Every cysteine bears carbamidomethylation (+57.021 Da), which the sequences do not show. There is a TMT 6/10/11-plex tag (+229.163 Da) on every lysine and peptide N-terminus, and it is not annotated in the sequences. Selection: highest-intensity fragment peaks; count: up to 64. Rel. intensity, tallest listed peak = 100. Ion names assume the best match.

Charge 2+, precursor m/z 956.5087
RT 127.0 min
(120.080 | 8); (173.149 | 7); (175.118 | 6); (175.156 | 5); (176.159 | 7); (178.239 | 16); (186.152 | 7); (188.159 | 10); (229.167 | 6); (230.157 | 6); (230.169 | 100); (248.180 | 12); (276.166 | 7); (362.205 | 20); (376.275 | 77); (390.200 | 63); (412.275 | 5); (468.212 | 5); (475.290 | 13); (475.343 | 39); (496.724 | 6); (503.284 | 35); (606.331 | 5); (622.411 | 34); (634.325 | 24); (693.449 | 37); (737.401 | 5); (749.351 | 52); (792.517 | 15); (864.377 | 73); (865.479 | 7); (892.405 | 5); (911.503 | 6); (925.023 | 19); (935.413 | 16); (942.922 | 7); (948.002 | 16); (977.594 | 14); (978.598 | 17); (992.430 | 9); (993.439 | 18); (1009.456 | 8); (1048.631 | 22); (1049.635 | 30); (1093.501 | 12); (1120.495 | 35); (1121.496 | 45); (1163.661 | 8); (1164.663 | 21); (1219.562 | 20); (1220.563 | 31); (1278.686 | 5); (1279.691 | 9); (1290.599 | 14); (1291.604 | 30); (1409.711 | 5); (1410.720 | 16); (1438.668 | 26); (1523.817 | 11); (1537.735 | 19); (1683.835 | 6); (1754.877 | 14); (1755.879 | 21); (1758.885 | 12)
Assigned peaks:
- 120.080: imm. F
- 230.169: intact tag
- 362.205: a1
- 376.275: y1
- 390.200: b1
- 475.290: a2
- 475.343: y2
- 503.284: b2
- 606.331: a3
- 622.411: y3
- 634.325: b3
- 693.449: y4
- 749.351: b4
- 792.517: y5
- 864.377: b5
- 935.413: b6
- 977.594: y7
- 992.430: b7
- 1048.631: y8
- 1120.495: b8
- 1121.496: b8 13C
- 1163.661: y9
- 1219.562: b9
- 1278.686: y10
- 1290.599: b10
Peptide call: CLMDDAGQVAFVK (99%)
PTMs: only the fixed ones
Monoisotopic mass: 1911.0000 Da
Matched intensity: 62%
Cleavages seen: 12 of 12
Organism: Felis catus
Measured neutral mass: 1911.003 Da
Residues whose order the peaks leave open: none

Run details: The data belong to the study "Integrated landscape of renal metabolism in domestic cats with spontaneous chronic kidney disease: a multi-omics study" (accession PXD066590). Species of origin: Felis catus. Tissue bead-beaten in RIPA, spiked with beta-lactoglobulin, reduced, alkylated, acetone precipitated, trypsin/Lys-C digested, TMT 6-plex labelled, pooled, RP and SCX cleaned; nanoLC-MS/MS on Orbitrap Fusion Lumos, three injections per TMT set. Recorded for this sample: material: kidney cortex. Peptides were produced with trypsin as the protease. MS instrument: Orbitrap Fusion Lumos.